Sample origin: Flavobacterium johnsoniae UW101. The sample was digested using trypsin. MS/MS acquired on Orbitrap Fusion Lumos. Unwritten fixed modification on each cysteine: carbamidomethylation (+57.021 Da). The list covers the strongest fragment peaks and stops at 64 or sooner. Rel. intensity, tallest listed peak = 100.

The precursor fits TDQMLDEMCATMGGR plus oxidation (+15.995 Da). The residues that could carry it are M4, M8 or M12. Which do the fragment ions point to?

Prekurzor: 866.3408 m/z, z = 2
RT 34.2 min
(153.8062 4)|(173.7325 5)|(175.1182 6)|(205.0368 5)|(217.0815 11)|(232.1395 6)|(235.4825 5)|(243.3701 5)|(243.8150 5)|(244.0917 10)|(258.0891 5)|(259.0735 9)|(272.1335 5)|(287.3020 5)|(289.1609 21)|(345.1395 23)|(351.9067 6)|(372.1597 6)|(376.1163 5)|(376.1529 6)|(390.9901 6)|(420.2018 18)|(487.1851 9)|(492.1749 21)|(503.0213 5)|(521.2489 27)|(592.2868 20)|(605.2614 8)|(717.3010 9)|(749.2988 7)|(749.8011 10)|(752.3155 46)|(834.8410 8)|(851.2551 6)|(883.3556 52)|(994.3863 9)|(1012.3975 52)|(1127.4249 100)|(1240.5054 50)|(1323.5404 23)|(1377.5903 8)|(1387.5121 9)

For y8 at 883.3556, y9 at 1012.3975 and y10 at 1127.4249, M4 gives a match and placement on M8 gives none. Putting the modification on M4 matches y8 at 883.3556, y9 at 1012.3975 and y10 at 1127.4249; putting it on M12 does not. Answer: M4 (TDQM(ox)LDEMCATMGGR).

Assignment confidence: secure, 99%
Labelled peaks: {"175.1182": "y1 +R", "232.1395": "y2 +G", "289.1609": "y3 +G", "420.2018": "y4 +M", "521.2489": "y5 +T", "592.2868": "y6 +A", "752.3155": "y7 +C", "883.3556": "y8 +M", "1012.3975": "y9 +E", "1127.4249": "y10 +D", "1240.5054": "y11 +L", "217.0815": "b2 +TD", "345.1395": "b3 +Q", "492.1749": "b4 +M(ox)", "605.2614": "b5 +L", "272.1335": "y3-NH3", "994.3863": "y9-H2O", "1323.5404": "y12-CH4SO", "749.2988": "y13-H2O++", "244.0917": "int(DQ)", "376.1163": "int(DEM)", "376.1529": "int(M(ox)LD)", "749.8011": "y13-H2O++ isotope"}